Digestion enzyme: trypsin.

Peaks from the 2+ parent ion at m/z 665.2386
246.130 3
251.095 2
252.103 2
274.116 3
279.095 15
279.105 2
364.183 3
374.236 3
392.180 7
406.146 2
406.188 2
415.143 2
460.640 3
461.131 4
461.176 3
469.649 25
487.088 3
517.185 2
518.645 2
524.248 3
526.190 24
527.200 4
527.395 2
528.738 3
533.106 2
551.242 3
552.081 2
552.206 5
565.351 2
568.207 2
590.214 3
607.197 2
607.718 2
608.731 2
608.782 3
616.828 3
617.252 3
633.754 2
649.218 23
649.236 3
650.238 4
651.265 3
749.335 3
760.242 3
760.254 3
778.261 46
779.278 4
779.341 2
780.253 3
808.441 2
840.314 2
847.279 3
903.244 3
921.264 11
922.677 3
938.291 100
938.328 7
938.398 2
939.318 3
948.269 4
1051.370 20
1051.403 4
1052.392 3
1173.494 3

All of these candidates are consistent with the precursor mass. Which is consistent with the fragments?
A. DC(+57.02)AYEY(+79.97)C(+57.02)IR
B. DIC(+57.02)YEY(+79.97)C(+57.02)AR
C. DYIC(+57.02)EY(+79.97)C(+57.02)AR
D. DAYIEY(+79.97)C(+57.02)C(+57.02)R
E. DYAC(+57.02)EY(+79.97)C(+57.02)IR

The peptide is DYIC(+57.02)EY(+79.97)C(+57.02)AR (C). Matched fragment ions of the b and y series: 1 for A, 5 for B, 11 for C, 1 for D and 4 for E.

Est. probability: 99%
Peak assignments:
279.095 → b2
364.183 → a3
392.180 → b3
406.188 → y3
460.640 → y6-H2O++
461.131 → y6-NH3++
469.649 → y6++
517.185 → y7-H2O++
526.190 → y7++
533.106 → internal C(+57.02)EY(+79.97)
552.206 → b4
607.718 → y8++
649.218 → y4
760.254 → y5-H2O
778.261 → y5
921.264 → y6-NH3
938.291 → y6
1051.370 → y7